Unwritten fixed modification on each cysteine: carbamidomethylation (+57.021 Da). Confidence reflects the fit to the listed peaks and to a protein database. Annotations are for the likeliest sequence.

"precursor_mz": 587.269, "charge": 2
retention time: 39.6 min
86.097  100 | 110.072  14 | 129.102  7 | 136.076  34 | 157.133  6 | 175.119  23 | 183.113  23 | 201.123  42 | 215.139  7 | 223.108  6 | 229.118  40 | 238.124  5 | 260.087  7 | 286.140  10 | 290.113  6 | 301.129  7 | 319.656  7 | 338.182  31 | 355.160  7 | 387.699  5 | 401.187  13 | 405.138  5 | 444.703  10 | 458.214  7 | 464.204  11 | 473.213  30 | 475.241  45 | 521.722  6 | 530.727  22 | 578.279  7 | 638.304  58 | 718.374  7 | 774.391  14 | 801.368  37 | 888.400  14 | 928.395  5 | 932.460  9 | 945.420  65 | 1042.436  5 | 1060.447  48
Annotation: y1 (175.119), y2 (338.182), y3 (475.241), y4 (638.304), y4^2 (319.656), y5 (801.368), y5^2 (401.187), y6 (888.400), y6^2 (444.703), y7 (945.420), y7^2 (473.213), y8 (1060.447), y8^2 (530.727), b2 (229.118), b3 (286.140), y3-17 (458.214), y7-17 (928.395), y7-18^2 (464.204), y8-18 (1042.436), y8-18^2 (521.722), b4-18 (355.160), a2 (201.123), DGS internal (260.087), YH internal (301.129), L/I immonium (86.097), H immonium (110.072), Y immonium (136.076)
Ranked matches: {"LDGSYYHYR": "99%"}
Mods: none | Molecular formula: C54H72N14O16 | Calculated mass: 1172.5251 Da | Bond coverage: 8 of 8 | Protein match: Putative membrane protein (PBR_0437, D8DUF7) | Taxon: Segatella baroniae | Neutral mass: 1172.523 Da | Order not shown by the fragments: none

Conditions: The sample under study is from Segatella baroniae B14. Protein extraction, SDS-PAGE, in-gel tryptic digest, STAGE tips; nano-LC (C18, 110 min gradient) on Q Exactive HF-X, label-free quantification with MaxQuant. Experimental condition: strain: B14; material: cells; medium: M2-B. The protease here was trypsin. Fragmentation technique: HCD.